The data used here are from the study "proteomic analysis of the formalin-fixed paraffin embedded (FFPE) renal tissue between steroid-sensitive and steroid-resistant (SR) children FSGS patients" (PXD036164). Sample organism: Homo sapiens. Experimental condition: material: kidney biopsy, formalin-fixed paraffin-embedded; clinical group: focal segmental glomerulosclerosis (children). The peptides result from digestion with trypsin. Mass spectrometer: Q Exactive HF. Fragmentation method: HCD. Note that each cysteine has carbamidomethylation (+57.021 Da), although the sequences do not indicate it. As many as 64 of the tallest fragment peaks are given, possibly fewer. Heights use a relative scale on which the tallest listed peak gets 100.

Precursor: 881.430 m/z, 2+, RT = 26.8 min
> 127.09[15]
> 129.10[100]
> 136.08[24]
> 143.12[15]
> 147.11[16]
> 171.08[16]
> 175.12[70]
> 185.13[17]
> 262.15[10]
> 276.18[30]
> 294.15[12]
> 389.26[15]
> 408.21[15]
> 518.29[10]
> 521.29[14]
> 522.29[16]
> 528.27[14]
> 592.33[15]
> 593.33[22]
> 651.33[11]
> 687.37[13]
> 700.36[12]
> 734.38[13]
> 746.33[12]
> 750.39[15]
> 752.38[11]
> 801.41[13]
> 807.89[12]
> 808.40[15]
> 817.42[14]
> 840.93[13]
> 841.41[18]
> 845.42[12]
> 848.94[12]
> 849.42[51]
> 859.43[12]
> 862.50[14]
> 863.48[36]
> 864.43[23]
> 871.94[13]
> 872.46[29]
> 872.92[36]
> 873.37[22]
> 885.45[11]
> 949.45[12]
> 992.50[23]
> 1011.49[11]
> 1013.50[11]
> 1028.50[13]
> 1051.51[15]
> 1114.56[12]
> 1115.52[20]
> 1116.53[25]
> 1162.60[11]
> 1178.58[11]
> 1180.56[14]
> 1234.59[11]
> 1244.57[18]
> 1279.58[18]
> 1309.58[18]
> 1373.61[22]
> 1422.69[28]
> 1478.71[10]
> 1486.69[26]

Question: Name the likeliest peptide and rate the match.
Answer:
1) FKLEESYDM[Oxidation]ESVLR, 99%

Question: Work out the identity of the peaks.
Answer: imm Y at 136.08, y_1+ at 175.12, b_2+ at 276.18, b_3+ at 389.26, b_4+ at 518.29, b_6+ at 734.38, y_6+ at 750.39, y_13++ at 807.89, prec-NH3++ at 872.92, y_8+ at 1028.50, y_9-CH4SO+ at 1051.51, y_9+ at 1115.52, y_10-CH4SO+ at 1180.56, y_10+ at 1244.57, y_11+ at 1373.61, y_12-CH4SO+ at 1422.69, y_12+ at 1486.69

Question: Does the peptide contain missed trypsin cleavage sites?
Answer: 1; cleavage was missed after K2.